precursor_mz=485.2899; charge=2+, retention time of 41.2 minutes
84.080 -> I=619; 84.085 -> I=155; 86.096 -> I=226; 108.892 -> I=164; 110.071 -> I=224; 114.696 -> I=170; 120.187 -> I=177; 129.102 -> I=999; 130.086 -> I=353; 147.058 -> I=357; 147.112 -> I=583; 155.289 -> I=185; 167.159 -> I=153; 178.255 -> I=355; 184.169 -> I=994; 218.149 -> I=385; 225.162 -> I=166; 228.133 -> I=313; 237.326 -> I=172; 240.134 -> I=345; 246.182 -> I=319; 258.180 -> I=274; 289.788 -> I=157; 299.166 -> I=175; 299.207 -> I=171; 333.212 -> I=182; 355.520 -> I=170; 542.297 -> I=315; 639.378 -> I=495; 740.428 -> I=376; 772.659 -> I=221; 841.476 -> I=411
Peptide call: KTTPNPIAK
Match probability: 99%
Other possibilities: none in contention
Mods: none | Elemental formula: C43H76N12O13 | Monoisotopic mass: 968.5655 Da | Error: -0.2 ppm | Matched intensity: 46% | Bond coverage: 6 of 8 | Observed mass: 968.565 Da
What each peak is: 147.112: y1, 218.149: y2, 639.378: y6, 740.428: y7, 841.476: y8, 542.297: b5, 129.102: y1-H2O, 130.086: y1-NH3, 84.080: imm(K-NH3), 86.096: imm(L/I)

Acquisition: Recorded for this sample: organism: Saccharomyces cerevisiae. Digestion of the proteins employed trypsin. Spectra were acquired by HCD fragmentation.